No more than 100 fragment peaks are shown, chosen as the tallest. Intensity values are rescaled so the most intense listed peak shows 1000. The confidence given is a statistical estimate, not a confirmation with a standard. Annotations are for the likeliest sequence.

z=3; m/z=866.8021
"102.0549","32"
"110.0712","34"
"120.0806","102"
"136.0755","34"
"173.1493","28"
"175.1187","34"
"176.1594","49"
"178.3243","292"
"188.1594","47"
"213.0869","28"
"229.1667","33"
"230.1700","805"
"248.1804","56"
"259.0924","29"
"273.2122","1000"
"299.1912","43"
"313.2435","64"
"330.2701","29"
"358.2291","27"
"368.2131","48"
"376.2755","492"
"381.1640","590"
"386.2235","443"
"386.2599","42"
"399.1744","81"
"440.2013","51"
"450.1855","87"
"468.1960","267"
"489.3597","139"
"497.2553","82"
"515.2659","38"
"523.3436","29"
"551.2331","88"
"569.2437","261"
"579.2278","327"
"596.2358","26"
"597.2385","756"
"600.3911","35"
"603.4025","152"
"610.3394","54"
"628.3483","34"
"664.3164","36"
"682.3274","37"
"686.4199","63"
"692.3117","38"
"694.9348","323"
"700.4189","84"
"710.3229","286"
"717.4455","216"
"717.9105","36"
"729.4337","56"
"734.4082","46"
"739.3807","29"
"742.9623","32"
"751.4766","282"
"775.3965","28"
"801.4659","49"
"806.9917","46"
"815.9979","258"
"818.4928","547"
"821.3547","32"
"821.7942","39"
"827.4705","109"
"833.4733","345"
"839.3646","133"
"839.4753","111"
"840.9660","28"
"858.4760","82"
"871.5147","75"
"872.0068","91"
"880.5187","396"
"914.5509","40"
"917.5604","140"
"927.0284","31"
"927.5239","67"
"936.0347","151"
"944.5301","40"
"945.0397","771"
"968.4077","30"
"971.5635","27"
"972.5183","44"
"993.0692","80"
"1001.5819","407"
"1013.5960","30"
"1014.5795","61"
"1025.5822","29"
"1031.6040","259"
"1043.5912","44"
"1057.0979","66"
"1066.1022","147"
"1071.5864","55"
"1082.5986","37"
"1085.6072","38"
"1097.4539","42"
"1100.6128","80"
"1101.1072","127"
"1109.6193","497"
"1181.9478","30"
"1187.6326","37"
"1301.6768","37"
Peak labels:
mz,ion
376.28,y1
489.36,y2
603.40,y3
717.45,y4
818.49,y5
917.56,y6
1031.60,y7
694.93,y8^2+
751.48,y9^2+
816.00,y10^2+
880.52,y11^2+
945.04,y12^2+
1001.58,y13^2+
1066.10,y14^2+
1109.62,y15^2+
381.16,b1
468.20,b2
597.24,b3
710.32,b4
839.36,b5
968.41,b6
1097.45,b7
700.42,y4-NH3
801.47,y5-NH3
1013.60,y7-H2O
1014.58,y7-NH3
686.42,y8-NH3^2+
742.96,y9-NH3^2+
806.99,y10-H2O^2+
871.51,y11-H2O^2+
872.01,y11-NH3^2+
936.03,y12-H2O^2+
993.07,y13-NH3^2+
1057.10,y14-H2O^2+
1100.61,y15-H2O^2+
1101.11,y15-NH3^2+
450.19,b2-H2O
579.23,b3-H2O
692.31,b4-H2O
821.35,b5-H2O
775.40,b9-H2O^2+
440.20,a2
569.24,a3
682.33,a4
259.09,int EE
600.39,int ELK(+229.16)
729.43,int EELK(+229.16)
102.05,imm(E)
230.17,whole tag
Top hit: (+229.16)-C(+47.98)SELEEELK(+229.16)NVTNNLK(+229.16)
Reliability: highly likely, 90%
Could also be: none
PTMs: a TMT 6/10/11-plex tag on the N-terminus, trioxidation on C1, a TMT 6/10/11-plex tag on K9 and a TMT 6/10/11-plex tag on K16
Precursor mass error: +0.7 ppm
Cleavages seen: 15 of 15
Organism: Mus musculus
Order not shown by the fragments: none

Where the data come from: Source species: Mus musculus. Experimental condition: strain: C57BL/6J; material: quadriceps muscle; extract: TiO2 phosphopeptide enrichment (acetyl-lysine flow-through); sex: male; mixed groups: young, aged, aged + Corylin, pooled reference. Digestion of the proteins employed trypsin. Data were collected on Orbitrap Fusion Lumos.